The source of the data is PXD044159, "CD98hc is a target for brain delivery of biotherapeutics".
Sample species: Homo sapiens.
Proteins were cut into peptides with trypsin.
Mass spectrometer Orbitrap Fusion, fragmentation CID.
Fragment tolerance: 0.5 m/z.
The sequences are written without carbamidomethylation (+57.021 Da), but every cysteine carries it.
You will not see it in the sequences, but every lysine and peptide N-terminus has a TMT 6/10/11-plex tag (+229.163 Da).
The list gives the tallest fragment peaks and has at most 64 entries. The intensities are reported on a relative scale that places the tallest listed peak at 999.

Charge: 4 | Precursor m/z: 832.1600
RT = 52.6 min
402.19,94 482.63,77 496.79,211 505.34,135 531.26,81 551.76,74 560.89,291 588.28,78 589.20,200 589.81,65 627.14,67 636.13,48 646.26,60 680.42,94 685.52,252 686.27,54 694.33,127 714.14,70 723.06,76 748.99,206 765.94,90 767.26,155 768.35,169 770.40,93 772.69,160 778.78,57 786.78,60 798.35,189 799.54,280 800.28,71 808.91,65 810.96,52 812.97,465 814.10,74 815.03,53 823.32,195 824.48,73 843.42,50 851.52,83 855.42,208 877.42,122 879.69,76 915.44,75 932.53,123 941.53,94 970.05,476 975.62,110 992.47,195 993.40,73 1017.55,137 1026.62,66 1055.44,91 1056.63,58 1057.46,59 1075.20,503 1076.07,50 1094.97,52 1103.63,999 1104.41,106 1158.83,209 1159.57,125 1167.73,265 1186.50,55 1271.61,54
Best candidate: GDEGPIGHQGPIGQEGAPGRP[Oxidation]GSP[Oxidation]GLP[Oxidation]GMP[Oxidation]GR (about even, 40%); GDEGPIGHQGPIGQEGAPGRP[Oxidation]GSP[Oxidation]GLP[Oxidation]GM[Oxidation]PGR (less likely, 5%); GDEGPIGHQGPIGQEGAPGRP[Oxidation]GSP[Oxidation]GLPGM[Oxidation]P[Oxidation]GR (less likely, 5%); GDEGPIGHQGPIGQEGAP[Oxidation]GRPGSP[Oxidation]GLP[Oxidation]GMP[Oxidation]GR (less likely, 5%)
Too few site-determining ions to place the modification firmly.
Precursor neutral mass: 3324.611 Da
Assignments for the leading candidate:
646.26	y6
1186.50	y12
748.99	y15++
812.97	y17++
877.42	y18++
941.53	y19++
970.05	y20++
1026.62	y21++
1075.20	y22++
1103.63	y23++
1167.73	y24++
975.62	y30+++
402.19	b2
531.26	b3
588.28	b4
855.42	b7
496.79	b8++
560.89	b9++
589.20	b10++
694.33	b12++
723.06	b13++
851.52	b15++
915.44	b17++
1055.44	y11-H2O
1017.55	y21-H2O++
1159.57	b10-H2O
770.40	a6
685.52	b5 or b12-H2O++
798.35	b6 or y8-H2O
932.53	y19-H2O++ or y29+++
992.47	b8 or b19++
1056.63	y11-H2O M+1